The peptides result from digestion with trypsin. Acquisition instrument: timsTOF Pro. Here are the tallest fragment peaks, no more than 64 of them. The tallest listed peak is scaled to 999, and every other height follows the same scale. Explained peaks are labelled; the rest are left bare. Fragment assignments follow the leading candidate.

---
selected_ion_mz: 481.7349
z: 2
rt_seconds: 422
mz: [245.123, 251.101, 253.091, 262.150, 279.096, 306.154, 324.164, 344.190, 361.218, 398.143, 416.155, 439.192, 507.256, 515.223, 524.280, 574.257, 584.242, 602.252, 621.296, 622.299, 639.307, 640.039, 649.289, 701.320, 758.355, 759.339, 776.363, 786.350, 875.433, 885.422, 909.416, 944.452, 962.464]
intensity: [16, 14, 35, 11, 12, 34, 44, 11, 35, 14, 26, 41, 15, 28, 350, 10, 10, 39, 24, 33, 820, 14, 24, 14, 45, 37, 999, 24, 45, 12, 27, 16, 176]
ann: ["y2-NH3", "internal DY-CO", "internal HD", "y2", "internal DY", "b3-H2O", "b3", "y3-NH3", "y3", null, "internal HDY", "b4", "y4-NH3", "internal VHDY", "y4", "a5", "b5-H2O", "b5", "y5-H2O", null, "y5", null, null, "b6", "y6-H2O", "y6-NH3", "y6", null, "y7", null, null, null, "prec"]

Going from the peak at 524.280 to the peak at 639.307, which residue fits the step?
The step is 115.027; aspartate (D) has residue mass 115.027 and matches it.

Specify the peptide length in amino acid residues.
8 residues in total.

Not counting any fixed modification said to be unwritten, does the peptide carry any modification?
None to report.

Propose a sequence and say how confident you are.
{"SVHDYVSR": "99%"}